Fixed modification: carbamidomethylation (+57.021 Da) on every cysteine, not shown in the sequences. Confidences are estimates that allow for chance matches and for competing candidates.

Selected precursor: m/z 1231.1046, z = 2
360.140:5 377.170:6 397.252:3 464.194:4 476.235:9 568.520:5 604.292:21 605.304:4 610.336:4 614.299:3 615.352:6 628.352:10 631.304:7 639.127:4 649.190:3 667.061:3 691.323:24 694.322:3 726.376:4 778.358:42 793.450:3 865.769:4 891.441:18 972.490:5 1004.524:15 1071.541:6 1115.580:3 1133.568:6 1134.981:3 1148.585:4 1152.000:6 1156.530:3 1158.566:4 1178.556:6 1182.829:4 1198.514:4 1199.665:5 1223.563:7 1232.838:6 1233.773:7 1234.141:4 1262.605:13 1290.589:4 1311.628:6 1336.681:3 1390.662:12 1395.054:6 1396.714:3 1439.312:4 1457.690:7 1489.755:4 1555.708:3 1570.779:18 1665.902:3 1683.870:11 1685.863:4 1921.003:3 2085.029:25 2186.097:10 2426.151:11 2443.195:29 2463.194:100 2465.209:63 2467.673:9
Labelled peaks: 377.170 y3 +TQE, 476.235 y4 +V, 604.292 y5 +Q, 691.323 y6 +S, 778.358 y7 +S, 891.441 y8 +L, 1004.524 y9 +L, 1133.568 y10 +E, 1262.605 y11 +E, 1390.662 y12 +Q, 1489.755 y13 +V, 628.352 b5, 972.490 b8 +SEQ, 1071.541 b9 +V, 1457.690 b12 +QEE, 1570.779 b13 +L, 1683.870 b14 +L, 2085.029 b18, 2186.097 b19 +T, 360.140 y3-NH3, 1115.580 y10-H2O, 610.336 b5-H2O, 1311.628 b11-NH3
Peptide call: WVQTLSEQVQEELLSSQVTQE [99%]
Calculated mass: 2460.2020 Da; Mass error: -3.0 ppm; Species: Homo sapiens; Peptide ends: one end was not made by the enzyme; Order not shown by the fragments: W1-L5, S6-Q8, Q20-E21

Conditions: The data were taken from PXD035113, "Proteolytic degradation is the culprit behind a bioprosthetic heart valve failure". The biological material was derived from Homo sapiens. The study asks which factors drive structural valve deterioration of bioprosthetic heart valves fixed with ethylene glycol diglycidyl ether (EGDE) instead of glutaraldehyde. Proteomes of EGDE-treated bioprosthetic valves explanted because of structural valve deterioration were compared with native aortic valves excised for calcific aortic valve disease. Proteolysis: trypsin. Measurements were performed with maXis as the instrument.